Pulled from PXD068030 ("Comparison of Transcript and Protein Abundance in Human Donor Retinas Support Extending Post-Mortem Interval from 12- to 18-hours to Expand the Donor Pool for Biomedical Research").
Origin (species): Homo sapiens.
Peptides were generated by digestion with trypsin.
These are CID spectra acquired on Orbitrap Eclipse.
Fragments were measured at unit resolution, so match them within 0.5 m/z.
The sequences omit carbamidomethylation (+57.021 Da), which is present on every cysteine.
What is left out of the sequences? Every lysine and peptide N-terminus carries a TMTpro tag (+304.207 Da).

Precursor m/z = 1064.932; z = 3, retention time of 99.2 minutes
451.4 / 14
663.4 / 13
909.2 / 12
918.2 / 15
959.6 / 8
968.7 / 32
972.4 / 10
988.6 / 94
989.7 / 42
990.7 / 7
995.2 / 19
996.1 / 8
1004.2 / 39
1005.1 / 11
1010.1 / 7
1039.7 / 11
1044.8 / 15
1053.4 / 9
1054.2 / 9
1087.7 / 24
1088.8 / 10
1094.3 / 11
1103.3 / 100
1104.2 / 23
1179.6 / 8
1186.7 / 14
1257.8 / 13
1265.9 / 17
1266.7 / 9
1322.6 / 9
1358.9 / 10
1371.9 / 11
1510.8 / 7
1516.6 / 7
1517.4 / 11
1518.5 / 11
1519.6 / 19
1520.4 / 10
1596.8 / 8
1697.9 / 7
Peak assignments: 451.4 y1 +K, 663.4 y3 +LV, 988.6 y6 +PLD, 1087.7 y7 +V, 1186.7 y8 +V, 1257.8 y9 +A, 1358.9 y10 +T, 1179.6 b9, 1596.8 b13, 1697.9 b14 +T, 918.2 b15²⁺ +H, 968.7 b16²⁺ +T, 1004.2 b17²⁺ +A, 1053.4 b18²⁺ +V, 1103.3 b19²⁺ +V, 1265.9 b22²⁺ +PLD, 1322.6 b23²⁺ +L, 1371.9 b24²⁺ +V, 909.2 b15-H2O²⁺, 959.6 b16-H2O²⁺, 995.2 b17-H2O²⁺, 1044.8 b18-H2O²⁺, 1094.3 b19-H2O²⁺, 989.7 y6 isotope, 1088.8 y7 isotope
Best hit: ALCGFGGVLSCGLTHTAVVPLDLVK
Chance of being right: 99%
Runners-up: none in contention
Modifications: only the fixed ones; Calculated mass: 3191.7696 Da; Matched intensity: 77%; Bonds covered: 11 of 24; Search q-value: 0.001; Organism: Homo sapiens; Peptide ends: one end was not made by the enzyme; Order not shown by the fragments: A1-L9, S10-L13, P20-D22